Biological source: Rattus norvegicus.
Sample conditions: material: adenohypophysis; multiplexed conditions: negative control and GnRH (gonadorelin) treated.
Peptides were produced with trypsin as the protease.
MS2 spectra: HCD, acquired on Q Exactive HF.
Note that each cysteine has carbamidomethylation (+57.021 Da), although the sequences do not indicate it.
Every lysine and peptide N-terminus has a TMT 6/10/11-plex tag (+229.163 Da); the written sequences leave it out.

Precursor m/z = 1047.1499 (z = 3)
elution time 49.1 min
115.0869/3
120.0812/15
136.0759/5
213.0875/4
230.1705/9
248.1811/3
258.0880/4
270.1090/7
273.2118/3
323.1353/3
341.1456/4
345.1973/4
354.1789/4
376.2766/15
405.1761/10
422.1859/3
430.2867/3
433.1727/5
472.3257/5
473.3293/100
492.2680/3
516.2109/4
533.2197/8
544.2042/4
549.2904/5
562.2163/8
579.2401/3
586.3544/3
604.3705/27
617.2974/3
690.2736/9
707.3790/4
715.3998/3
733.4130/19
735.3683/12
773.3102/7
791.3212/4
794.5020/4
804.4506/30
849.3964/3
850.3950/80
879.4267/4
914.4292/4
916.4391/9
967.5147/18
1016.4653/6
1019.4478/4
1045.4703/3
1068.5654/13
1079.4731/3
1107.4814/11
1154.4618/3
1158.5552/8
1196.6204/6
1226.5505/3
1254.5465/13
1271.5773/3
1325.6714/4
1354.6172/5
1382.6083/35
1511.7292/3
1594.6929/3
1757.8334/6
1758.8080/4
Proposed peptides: {"DFGWDPCFQPDGYEQTYAEMPK": "almost certain"}
Formula: C137[13C]8H201N29[15N]2O43S2
Calculated monoisotopic mass: 3138.4145 Da
Error: +4.3 ppm
Cleavages seen: 18 of 21
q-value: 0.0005
Taxon: Rattus norvegicus
Observed mass: 3138.428 Da
Peak assignments:
y_1: 376.2766
y_2: 473.3293
y_3: 604.3705
y_4: 733.4130
y_5: 804.4506
y_6: 967.5147
y_7: 1068.5654
y_8: 1196.6204
y_9: 1325.6714
y_13: 1757.8334
y_13^2: 879.4267
b_1: 345.1973
b_2: 492.2680
b_3: 549.2904
b_4: 735.3683
b_5: 850.3950
b_7: 1107.4814
b_8: 1254.5465
b_9: 1382.6083
b_11: 1594.6929
y_4-H2O: 715.3998
a_8: 1226.5505
a_9: 1354.6172
internal DP: 213.0875
internal PDG: 270.1090
internal QPD: 341.1456
internal PDGY: 433.1727
internal PCFQ: 533.2197
internal PDGYE: 562.2163
internal PDGYEQ: 690.2736
imm(F): 120.0812
imm(Y): 136.0759
tag ion: 230.1705